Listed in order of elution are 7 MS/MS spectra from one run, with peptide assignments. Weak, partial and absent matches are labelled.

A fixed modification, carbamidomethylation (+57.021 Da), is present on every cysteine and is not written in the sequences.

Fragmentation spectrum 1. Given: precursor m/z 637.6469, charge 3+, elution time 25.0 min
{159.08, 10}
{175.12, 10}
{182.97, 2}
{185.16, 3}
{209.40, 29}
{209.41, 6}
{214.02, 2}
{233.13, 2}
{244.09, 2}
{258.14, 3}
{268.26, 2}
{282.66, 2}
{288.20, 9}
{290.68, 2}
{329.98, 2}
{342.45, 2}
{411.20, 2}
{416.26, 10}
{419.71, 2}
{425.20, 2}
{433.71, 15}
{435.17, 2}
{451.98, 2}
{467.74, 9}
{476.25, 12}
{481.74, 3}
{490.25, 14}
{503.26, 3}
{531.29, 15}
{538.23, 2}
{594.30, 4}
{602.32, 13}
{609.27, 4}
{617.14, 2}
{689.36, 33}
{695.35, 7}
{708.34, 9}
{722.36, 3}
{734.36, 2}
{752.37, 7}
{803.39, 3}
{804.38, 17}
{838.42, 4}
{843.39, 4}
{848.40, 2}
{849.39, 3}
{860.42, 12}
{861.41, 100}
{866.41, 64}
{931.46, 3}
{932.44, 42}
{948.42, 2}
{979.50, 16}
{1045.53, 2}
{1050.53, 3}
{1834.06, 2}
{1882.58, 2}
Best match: SAVAHQTGNLAGDSAN(+0.98)QLR
Confidence: confident
Chemical formula: C77H127N27O30
Theoretical neutral mass: 1909.9242 Da
Error: -2.8 ppm
Explained intensity: 76%
Backbone bonds with an ion: 15 of 18
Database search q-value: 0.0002
From protein: Carboxysome assembly protein CcmM (ccmM, P72758)
Stretches of unproven order: S1-A2, A4-Q6
What each peak is: 861.41 [y_8]; 866.41 [b_9]; 932.44 [y_9]; 689.36 [y_6]; 804.38 [y_7]; 979.50 [b_10]; 433.71 [b_9 2+]; 531.29 [y_4]; 490.25 [b_10 2+]; 602.32 [y_5]; 159.08 [b_2]; 416.26 [y_3]; 175.12 [y_1]; 288.20 [y_2]; 752.37 [b_8]; 695.35 [b_7]; 843.39 [y_8-H2O]; 838.42 [a_9]; 594.30 [b_6]; 481.74 [b_10-NH3 2+]; 849.39 [b_9-NH3]; 1050.53 [b_11]; 258.14 [b_3]; 848.40 [b_9-H2O]; 1045.53 [y_10]; 734.36 [b_8-H2O]; 244.09 [internal N(+0.98)Q]; 425.20 [b_9-NH3 2+]

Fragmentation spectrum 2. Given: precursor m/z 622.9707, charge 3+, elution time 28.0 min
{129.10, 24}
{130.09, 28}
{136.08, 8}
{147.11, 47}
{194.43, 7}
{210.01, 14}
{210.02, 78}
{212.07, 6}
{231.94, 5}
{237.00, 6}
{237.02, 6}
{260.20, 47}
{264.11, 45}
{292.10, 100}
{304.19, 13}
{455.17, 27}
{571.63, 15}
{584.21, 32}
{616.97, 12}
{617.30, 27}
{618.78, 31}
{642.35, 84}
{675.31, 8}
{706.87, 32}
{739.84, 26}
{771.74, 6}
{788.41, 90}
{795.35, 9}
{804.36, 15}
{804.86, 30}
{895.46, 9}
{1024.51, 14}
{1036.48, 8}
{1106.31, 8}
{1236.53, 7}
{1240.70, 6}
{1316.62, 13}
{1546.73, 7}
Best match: GN(-17.03)HYEPRPSSQIEEIK
Confidence: likely
What each peak is: 292.10 [b_3]; 788.41 [y_13 2+]; 642.35 [y_11 2+]; 260.20 [y_2]; 147.11 [y_1]; 264.11 [a_3]; 584.21 [b_5]; 706.87 [y_12 2+]; 618.78 [b_11 2+]; 130.09 [y_1-NH3]; 455.17 [b_4]; 617.30 [precursor-NH3 3+]; 739.84 [b_13 2+]; 129.10 [y_1-H2O]; 804.36 [b_14 2+]; 571.63 [y_14 3+]; 616.97 [precursor-H2O 3+]; 795.35 [b_14-H2O 2+]; 136.08 [imm(Y)]; 675.31 [b_12 2+]; 1236.53 [b_11]

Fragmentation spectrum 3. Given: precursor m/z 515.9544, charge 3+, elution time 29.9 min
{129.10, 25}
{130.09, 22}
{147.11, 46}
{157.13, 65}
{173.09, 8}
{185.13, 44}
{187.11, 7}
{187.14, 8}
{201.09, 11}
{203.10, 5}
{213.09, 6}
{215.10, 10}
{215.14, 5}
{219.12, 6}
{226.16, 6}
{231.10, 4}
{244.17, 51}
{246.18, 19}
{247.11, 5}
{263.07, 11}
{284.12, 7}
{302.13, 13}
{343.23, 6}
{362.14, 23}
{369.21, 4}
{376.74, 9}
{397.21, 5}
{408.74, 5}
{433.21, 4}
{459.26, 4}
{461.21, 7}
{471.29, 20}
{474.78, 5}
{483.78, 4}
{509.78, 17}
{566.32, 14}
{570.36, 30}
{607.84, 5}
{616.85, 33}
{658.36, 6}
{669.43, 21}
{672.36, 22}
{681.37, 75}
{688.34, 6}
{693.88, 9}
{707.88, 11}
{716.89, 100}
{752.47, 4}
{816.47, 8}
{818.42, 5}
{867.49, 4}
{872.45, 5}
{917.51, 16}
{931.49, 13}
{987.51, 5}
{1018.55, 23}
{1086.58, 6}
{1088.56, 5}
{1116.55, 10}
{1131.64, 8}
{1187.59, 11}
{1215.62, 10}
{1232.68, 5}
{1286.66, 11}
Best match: IAETLTGS(+27.99)RETIVK
Confidence: possible
Also possible: IAETLTGSRET(+27.99)IVK, unlikely
Positional isomers that this scan does not fully resolve.
From protein: Allophycocyanin alpha chain (apcA, Q01951)
What each peak is (top candidate): 716.89 [y_13 2+]; 681.37 [y_12 2+]; 157.13 [a_2]; 147.11 [y_1]; 185.13 [b_2]; 616.85 [y_11 2+]; 129.10 [y_1-H2O]; 1018.55 [y_9]; 130.09 [y_1-NH3]; 672.36 [y_12-H2O 2+]; 246.18 [y_2]; 509.78 [y_9 2+]; 917.51 [y_8]; 566.32 [y_10 2+]; 302.13 [internal AET]; 201.09 [internal AE]; 707.88 [y_13-H2O 2+]; 1187.59 [b_11]; 1131.64 [y_10]; 173.09 [internal AE-CO]; 187.14 [internal TL-CO]; 284.12 [internal AET-H2O]; 213.09 [internal ET-H2O]; 397.21 [b_4-H2O]; 215.14 [internal TL]; 1232.68 [y_11]; 203.10 [internal ET-CO]; 607.84 [y_11-H2O 2+]; 459.26 [y_8 2+]; 231.10 [internal ET]

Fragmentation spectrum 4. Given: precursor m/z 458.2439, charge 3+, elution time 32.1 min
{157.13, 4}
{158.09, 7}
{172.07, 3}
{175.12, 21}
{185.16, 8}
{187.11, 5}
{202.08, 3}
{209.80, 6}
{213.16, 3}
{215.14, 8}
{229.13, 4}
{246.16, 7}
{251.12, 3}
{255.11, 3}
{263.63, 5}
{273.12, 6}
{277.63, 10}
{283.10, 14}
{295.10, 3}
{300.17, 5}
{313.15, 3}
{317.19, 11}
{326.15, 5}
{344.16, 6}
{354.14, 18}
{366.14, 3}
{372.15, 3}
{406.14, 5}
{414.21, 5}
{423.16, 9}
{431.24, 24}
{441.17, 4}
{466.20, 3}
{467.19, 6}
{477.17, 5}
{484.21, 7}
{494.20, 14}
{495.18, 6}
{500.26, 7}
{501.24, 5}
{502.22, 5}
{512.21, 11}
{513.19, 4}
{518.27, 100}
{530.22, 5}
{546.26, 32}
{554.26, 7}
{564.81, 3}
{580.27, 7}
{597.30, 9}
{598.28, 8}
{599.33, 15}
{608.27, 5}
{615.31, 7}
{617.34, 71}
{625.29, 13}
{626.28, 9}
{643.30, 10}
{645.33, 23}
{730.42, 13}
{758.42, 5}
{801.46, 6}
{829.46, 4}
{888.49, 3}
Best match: (+27.99)-ITGNASAIVSNAAR
Confidence: possible
Also possible: ITGNAS(+27.99)AIVSNAAR, unlikely; IT(+27.99)GNASAIVSNAAR, unlikely
Positional isomers that this scan does not fully resolve.
What each peak is (top candidate): 518.27 [y_5]; 617.34 [y_6]; 431.24 [y_4]; 175.12 [y_1]; 599.33 [y_6-H2O]; 625.29 [b_7-H2O]; 730.42 [y_7]; 317.19 [y_3]; 643.30 [b_7]; 626.28 [b_7-NH3]; 215.14 [a_2]; 185.16 [internal IV-CO]; 554.26 [b_6-H2O]; 246.16 [y_2]; 615.31 [a_7]; 158.09 [y_1-NH3]; 500.26 [y_5-H2O]; 801.46 [y_8]; 273.12 [internal TGN]; 344.16 [internal TGNA]; 300.17 [y_3-NH3]; 501.24 [y_5-NH3]; 187.11 [internal VS]; 229.13 [y_2-NH3]; 202.08 [internal SN]; 255.11 [internal TGN-H2O]; 888.49 [y_9]; 172.07 [internal GN]; 213.16 [internal IV]; 251.12 [y_5-NH3 2+]

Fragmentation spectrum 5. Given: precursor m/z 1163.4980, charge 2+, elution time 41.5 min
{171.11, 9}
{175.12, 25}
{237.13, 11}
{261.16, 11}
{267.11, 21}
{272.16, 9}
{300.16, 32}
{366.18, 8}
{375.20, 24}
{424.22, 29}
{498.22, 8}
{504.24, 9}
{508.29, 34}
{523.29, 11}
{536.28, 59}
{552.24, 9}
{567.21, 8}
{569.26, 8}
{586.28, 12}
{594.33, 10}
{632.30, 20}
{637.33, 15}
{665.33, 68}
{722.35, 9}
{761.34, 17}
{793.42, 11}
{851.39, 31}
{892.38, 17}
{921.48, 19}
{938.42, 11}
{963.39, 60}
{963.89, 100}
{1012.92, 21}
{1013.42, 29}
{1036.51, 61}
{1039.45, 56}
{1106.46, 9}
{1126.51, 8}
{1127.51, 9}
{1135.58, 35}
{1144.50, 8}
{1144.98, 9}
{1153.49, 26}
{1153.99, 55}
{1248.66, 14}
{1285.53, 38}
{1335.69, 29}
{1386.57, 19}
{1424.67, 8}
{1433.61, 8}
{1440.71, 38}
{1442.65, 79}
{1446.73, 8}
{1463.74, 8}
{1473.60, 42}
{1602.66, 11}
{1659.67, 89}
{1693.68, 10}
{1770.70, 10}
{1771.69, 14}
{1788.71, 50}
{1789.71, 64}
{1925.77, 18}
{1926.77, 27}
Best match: LGEVHEGESTMDFMEQEAER via the M+2 peak
Confidence: confident
Chemical formula: C95H146N26O38S2
Theoretical neutral mass: 2322.9733 Da
Explained intensity: 67%
Backbone bonds with an ion: 15 of 19
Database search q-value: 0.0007
From protein: Elongation factor G 1 (fusA, P28371)
Stretches of unproven order: L1-G2, T10-D12, A18-E19
What each peak is: 963.89 [y_16 2+ iso1]; 1659.67 [y_14]; 665.33 [b_6]; 1789.71 [y_15 iso1]; 963.39 [y_16 2+]; 536.28 [b_5]; 1153.99 [precursor-NH3 2+]; 1788.71 [y_15]; 1473.60 [y_12]; 1285.53 [b_12]; 508.29 [a_5]; 300.16 [b_3]; 851.39 [b_8]; 1013.42 [y_17 2+ iso1]; 1926.77 [y_16 iso1]; 1153.49 [precursor-H2O 2+]; 175.12 [y_1]; 375.20 [y_3]; 1012.92 [y_17 2+]; 267.11 [internal HE]; 632.30 [y_5]; 1386.57 [y_11]; 1925.77 [y_16]; 892.38 [y_7]; 761.34 [y_6]; 637.33 [a_6]; 1771.69 [y_15-NH3]; 938.42 [b_9]; 237.13 [internal VH]; 1770.70 [y_15-H2O]; 504.24 [y_4]; 272.16 [a_3]; 722.35 [b_7]; 171.11 [b_2]; 366.18 [internal EVH]

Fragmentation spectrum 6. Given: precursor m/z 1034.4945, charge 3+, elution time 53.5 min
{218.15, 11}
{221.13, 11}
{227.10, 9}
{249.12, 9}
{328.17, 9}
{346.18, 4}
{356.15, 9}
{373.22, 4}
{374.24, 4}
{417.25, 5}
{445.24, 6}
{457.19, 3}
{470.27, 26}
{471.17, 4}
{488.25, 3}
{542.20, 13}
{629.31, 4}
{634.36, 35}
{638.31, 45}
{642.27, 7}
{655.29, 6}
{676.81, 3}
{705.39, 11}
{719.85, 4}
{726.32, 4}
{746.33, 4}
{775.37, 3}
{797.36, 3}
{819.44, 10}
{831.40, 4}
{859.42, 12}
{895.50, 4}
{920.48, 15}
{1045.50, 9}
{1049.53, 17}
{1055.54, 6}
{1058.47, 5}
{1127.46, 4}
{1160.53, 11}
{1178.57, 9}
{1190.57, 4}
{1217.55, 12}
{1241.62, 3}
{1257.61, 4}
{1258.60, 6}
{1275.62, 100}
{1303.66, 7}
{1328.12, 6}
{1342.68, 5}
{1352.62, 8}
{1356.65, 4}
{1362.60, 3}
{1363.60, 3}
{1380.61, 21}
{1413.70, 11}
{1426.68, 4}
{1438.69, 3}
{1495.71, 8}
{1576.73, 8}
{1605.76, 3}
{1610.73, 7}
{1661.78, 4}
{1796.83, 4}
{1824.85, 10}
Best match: FTPVPFKEEDLWN(+0.98)GYPEETNAPYGVAK via the M+2 peak
Confidence: probable
Chemical formula: C145H203N31O45
Theoretical neutral mass: 3098.4549 Da
Explained intensity: 68%
Backbone bonds with an ion: 17 of 26
From protein: GDP-L-fucose synthase (fcl, P72585)
Stretches of unproven order: F1-T2, P5-D10, P22-Y23, G24-V25, A26-K27
What each peak is: 1275.62 [y_12]; 638.31 [y_12 2+]; 634.36 [y_6]; 1049.53 [y_10]; 920.48 [y_9]; 221.13 [a_2]; 705.39 [y_7]; 218.15 [y_2]; 1824.85 [b_15]; 819.44 [y_8]; 227.10 [internal PE]; 1178.57 [y_11]; 356.15 [internal PEE]; 249.12 [b_2]; 328.17 [b_3-H2O]; 1495.71 [y_14]; 642.27 [internal PEETNA]; 1303.66 [b_11]; 1610.73 [y_15]; 1328.12 [y_23 2+]; 1258.60 [y_12-NH3]; 445.24 [b_4]; 417.25 [a_4]; 629.31 [y_12-H2O 2+]; 831.40 [b_14 2+]; 374.24 [y_4]; 719.85 [y_13 2+]; 1257.61 [y_12-H2O]; 746.33 [internal PFKEED]; 1661.78 [b_14]; 373.22 [internal PFK]; 1190.57 [b_10]; 346.18 [b_3]; 457.19 [internal PEET]; 1438.69 [y_13]; 488.25 [internal PYGVA]; 797.36 [y_15-NH3 2+]

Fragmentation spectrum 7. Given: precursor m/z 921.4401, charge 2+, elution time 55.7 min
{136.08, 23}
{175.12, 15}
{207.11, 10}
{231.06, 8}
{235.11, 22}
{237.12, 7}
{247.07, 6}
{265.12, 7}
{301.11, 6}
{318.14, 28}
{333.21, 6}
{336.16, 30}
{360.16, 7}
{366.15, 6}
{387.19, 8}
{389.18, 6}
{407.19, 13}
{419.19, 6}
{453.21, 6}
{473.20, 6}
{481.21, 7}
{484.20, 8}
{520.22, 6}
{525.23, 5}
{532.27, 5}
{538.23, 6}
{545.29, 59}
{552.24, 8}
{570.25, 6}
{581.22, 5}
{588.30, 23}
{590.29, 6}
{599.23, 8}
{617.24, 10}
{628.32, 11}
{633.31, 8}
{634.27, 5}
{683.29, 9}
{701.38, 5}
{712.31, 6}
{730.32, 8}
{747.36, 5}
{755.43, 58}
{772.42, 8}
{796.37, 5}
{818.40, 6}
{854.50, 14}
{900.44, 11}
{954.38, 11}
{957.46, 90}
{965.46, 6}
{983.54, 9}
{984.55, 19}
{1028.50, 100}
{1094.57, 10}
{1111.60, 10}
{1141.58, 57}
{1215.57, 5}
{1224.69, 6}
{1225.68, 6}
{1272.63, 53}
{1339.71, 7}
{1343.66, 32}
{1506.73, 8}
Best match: YATYAMLAGD(-18.01)ASILDER
Confidence: likely
Also possible: YATYAMLAGDAS(-18.01)ILDER, unlikely
Positional isomers that this scan does not fully resolve.
From protein: Allophycocyanin beta chain (apcB, Q01952)
What each peak is (top candidate): 1028.50 [y_10]; 957.46 [y_9]; 1141.58 [y_11]; 1272.63 [y_12]; 1343.66 [y_13]; 336.16 [b_3]; 318.14 [b_3-H2O]; 136.08 [imm(Y)]; 235.11 [b_2]; 175.12 [y_1]; 407.19 [internal ATYA]; 628.32 [y_5-NH3]; 900.44 [y_8]; 207.11 [a_2]; 683.29 [b_6-H2O]; 552.24 [b_5-H2O]; 1506.73 [y_14]; 237.12 [internal TY-CO]; 265.12 [internal TY]; 481.21 [b_4-H2O]; 419.19 [y_3]; 570.25 [b_5]; 366.15 [internal YAM]; 532.27 [y_4]; 796.37 [b_7-H2O]

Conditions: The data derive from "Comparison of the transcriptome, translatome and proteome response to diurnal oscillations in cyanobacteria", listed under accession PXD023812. The specimen is from Synechocystis sp. PCC 6803 substr. GT-I. Recorded for this sample: strain: PCC 6803 substrain GT-I; material: cells; medium: BG-11; setting: turbidostat photobioreactor, artificial day-night light regime, 7% CO2. Digestion enzyme: trypsin. Fragmentation was carried out by HCD, with Q Exactive HF as the instrument.